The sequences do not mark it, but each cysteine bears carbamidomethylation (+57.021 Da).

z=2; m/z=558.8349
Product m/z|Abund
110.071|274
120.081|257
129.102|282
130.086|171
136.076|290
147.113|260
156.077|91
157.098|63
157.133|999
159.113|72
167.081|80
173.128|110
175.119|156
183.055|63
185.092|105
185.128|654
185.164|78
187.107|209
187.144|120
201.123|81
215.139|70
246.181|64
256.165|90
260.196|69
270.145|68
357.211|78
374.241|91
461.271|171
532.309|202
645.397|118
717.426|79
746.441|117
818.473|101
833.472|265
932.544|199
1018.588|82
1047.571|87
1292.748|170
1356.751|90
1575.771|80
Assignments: 129.102: y1-H2O, 130.086: y1-NH3, 147.113: y1, 157.133: a2, 159.113: int VS-CO, 185.128: b2, 187.107: int VS, 187.144: int TL-CO, 215.139: int TL, 260.196: y2, 357.211: y3-NH3, 374.241: y3, 461.271: y4, 532.309: y5, 645.397: y6, 746.441: y7, 833.472: y8, 932.544: y9
Best match: AIVSTLASNLK - high
Calculated mass: 1115.6550 Da; Precursor error: +0.2 ppm; Measured neutral mass: 1115.655 Da; Residues the ladder does not order: A1-I2

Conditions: The study covers Spodoptera frugiperda and Trichoplusia ni. Conditions of this sample: strain: Sf21; material: cells; extract: tryptic peptides, high pH reversed-phase prefractionated; method: MaxQuant Andromeda peak list, HCD FTMS. The peptides come from proteins digested with trypsin. The software merged each recognised isotope cluster into one peak at charge 1.